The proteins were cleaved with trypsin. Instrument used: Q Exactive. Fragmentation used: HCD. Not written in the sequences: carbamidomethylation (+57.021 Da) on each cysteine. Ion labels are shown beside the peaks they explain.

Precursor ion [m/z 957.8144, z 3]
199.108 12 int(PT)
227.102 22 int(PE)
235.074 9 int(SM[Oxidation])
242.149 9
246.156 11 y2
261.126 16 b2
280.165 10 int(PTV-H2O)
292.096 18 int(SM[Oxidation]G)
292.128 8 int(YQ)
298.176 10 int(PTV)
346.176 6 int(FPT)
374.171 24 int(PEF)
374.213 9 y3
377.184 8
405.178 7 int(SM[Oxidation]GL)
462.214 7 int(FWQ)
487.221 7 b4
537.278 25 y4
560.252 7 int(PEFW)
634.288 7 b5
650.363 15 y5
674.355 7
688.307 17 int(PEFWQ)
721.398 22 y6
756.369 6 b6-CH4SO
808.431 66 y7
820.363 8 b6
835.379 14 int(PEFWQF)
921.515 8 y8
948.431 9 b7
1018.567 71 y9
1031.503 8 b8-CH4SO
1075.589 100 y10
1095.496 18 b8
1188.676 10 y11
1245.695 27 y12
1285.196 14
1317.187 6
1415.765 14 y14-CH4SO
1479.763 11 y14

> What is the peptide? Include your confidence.
LM[Oxidation]PEFWQFPTVSM[Oxidation]GLGPISAIYQAR (secure)

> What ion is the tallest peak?
m/z 1075.589 corresponds to y10, i.e. the last 10 residues (GPISAIYQAR), charge 1+.

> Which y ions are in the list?
y2, y3, y4, y5, y6, y7, y8, y9, y10, y11, y12 and y14.

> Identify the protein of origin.
Pyruvate dehydrogenase E1 component (aceE, B6ELF6), residues 181 to 205.

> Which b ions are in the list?
b2, b4, b5, b6, b7 and b8.